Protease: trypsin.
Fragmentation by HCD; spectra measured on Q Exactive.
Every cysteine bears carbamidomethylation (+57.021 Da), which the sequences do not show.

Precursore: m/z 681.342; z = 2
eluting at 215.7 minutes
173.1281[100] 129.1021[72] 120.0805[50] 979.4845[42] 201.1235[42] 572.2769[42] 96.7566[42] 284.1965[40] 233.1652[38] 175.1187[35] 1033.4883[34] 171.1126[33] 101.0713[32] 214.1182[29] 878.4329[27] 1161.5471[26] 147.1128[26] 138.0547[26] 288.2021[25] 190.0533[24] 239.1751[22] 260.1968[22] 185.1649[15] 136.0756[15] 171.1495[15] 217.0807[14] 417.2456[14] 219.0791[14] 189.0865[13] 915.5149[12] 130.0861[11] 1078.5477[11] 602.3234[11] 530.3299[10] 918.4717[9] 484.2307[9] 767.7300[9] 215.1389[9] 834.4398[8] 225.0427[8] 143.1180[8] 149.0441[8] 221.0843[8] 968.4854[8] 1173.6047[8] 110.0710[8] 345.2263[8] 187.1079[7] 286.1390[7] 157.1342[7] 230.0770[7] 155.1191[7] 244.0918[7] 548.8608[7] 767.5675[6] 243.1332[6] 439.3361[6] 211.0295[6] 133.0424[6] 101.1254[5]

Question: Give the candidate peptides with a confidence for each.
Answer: SIQDCDLLEIR
Probability: 0.99

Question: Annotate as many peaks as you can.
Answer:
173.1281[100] [a2] 129.1021[72] [?] 120.0805[50] [?] 979.4845[42] [?] 201.1235[42] [b2] 572.2769[42] [y9-18^2] 96.7566[42] [?] 284.1965[40] [?] 233.1652[38] [?] 175.1187[35] [y1] 1033.4883[34] [y8] 171.1126[33] [?] 101.0713[32] [Imm-Q] 214.1182[29] [?] 878.4329[27] [?] 1161.5471[26] [y9] 147.1128[26] [?] 138.0547[26] [?] 288.2021[25] [y2] 190.0533[24] [?] 239.1751[22] [?] 260.1968[22] [?] 185.1649[15] [?] 136.0756[15] [?] 171.1495[15] [?] 217.0807[14] [?] 417.2456[14] [y3] 219.0791[14] [?] 189.0865[13] [?] 915.5149[12] [?] 130.0861[11] [?] 1078.5477[11] [?] 602.3234[11] [?] 530.3299[10] [y4] 918.4717[9] [y7] 484.2307[9] [?] 767.7300[9] [?] 215.1389[9] [?] 834.4398[8] [?] 225.0427[8] [?] 143.1180[8] [?] 149.0441[8] [?] 221.0843[8] [?] 968.4854[8] [?] 1173.6047[8] [?] 110.0710[8] [?] 345.2263[8] [?] 187.1079[7] [?] 286.1390[7] [?] 157.1342[7] [?] 230.0770[7] [?] 155.1191[7] [?] 244.0918[7] [?] 548.8608[7] [?] 767.5675[6] [?] 243.1332[6] [?] 439.3361[6] [?] 211.0295[6] [?] 133.0424[6] [Imm-C(cam)] 101.1254[5] [?]

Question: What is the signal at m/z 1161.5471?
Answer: The m/z 1161.5471 peak is y9, meaning the last 9 residues (QDCDLLEIR), charge 1+.